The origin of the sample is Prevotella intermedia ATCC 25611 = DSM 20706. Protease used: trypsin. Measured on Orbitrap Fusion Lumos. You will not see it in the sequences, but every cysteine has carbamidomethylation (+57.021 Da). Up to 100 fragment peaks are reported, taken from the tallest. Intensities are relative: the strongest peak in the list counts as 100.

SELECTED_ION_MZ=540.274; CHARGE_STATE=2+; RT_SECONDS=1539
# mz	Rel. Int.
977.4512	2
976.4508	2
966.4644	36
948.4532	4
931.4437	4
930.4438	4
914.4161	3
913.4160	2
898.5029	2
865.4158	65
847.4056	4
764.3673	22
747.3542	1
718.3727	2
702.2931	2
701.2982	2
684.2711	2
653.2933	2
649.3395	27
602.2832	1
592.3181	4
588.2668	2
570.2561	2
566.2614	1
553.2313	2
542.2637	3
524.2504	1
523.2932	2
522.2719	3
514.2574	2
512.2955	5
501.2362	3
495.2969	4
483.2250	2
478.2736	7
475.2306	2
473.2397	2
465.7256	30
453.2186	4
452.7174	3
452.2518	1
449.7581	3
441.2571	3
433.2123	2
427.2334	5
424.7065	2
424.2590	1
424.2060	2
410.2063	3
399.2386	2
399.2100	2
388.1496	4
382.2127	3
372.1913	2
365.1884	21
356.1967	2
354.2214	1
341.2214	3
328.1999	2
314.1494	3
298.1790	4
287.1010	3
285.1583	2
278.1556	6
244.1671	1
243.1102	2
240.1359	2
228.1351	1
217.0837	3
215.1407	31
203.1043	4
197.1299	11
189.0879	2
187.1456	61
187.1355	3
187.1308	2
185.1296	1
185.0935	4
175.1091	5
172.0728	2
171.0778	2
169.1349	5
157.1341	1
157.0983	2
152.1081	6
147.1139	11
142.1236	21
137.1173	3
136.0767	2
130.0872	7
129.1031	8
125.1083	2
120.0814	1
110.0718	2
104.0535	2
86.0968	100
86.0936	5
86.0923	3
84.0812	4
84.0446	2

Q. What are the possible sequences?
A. ITTDGNLSMK
ID confidence: firm, 99%
Runners-up: nothing close

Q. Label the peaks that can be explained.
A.
84.0812  K-NH3 immonium
86.0968  L/I immonium
104.0535  M immonium
129.1031  y1-H2O
130.0872  y1-NH3
147.1139  y1
172.0728  int. GN
175.1091  int. TT-CO
185.0935  int. TT-H2O
187.1456  a2
189.0879  int. TD-CO
197.1299  b2-H2O
203.1043  int. TT
215.1407  b2
217.0837  int. TD
228.1351  int. NL
278.1556  y2
285.1583  int. GNL
287.1010  int. DGN
298.1790  b3-H2O
365.1884  y3
372.1913  int. GNLS
388.1496  int. TDGN
424.2060  y8-H2O^2
433.2123  y8^2
478.2736  y4
592.3181  y5
602.2832  b6
649.3395  y6
764.3673  y7
847.4056  y8-H2O
865.4158  y8
948.4532  y9-H2O
966.4644  y9

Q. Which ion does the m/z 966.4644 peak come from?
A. Ion y9 is the peak at m/z 966.4644: the last 9 residues (TTDGNLSMK), charge 1+.

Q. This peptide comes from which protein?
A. DUF4738 domain-containing protein (PIOMA14_I_0099, A0A0S3UGS0), residues 252 to 261; number of other genes with the same peptide: 11.

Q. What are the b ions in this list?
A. b2 and b6.